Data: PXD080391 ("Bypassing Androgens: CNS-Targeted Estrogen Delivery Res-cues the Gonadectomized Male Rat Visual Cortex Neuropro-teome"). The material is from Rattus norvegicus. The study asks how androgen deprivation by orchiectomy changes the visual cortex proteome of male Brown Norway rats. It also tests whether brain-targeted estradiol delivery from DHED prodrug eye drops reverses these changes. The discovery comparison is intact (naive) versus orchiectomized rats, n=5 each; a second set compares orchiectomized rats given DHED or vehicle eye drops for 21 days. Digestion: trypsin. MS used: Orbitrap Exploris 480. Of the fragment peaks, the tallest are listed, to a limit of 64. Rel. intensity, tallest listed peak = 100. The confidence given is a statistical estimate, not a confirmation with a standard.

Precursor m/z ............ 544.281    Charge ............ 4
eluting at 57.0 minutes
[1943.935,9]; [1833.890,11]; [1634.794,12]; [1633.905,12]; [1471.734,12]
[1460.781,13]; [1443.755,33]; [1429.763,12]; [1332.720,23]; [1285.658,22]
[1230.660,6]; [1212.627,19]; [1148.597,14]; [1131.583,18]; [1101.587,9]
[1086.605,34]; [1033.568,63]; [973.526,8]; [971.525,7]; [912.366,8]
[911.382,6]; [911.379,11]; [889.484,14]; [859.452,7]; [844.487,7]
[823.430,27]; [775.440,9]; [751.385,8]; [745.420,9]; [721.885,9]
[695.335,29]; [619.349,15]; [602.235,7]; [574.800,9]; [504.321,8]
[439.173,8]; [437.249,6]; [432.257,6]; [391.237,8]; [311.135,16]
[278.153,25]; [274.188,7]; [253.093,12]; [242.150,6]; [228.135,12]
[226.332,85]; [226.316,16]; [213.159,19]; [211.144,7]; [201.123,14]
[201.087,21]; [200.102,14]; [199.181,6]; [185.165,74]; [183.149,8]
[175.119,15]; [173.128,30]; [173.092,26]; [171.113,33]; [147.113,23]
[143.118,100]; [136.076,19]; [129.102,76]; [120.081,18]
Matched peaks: 175.119 is y1 | 437.249 is y3 | 695.335 is y5 | 823.430 is y6 | 1033.568 is y8 | 1148.597 is y9 | 574.800 is y9++ | 1285.658 is y10 | 1471.734 is y11 | 1634.794 is y12 | 1833.890 is y14 | 213.159 is b2 | 1943.935 is y15-H2O | 185.165 is a2 | 439.173 is int WHD | 602.235 is int YWHD | 136.076 is imm Y
Interpretation: LVQAQYWHDPIKEEVYR, 0.99
Chemical formula: C101H148N26O28 | Calculated mass: 2173.0956 Da | Matched intensity: 29% | Bonds covered: 11 of 16 | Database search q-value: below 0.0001 | From protein: Palmitoyl-protein thioesterase 1 (Ppt1, P45479) | Residues: 180-196 | Organism: Rattus norvegicus | Order not fixed by the main ion series: L1-V2, A4-Q5, P10-I11, V15-Y16
Likely also present: AVQSLDKNGVDLLMK (3+), giving 147.113 is y1 | 171.113 is b2 | 278.153 is y2 | 391.237 is y3 | 504.321 is y4 | 619.349 is y5 | 775.440 is y7 | 889.484 is y8 | 1332.720 is y12 | 1460.781 is y13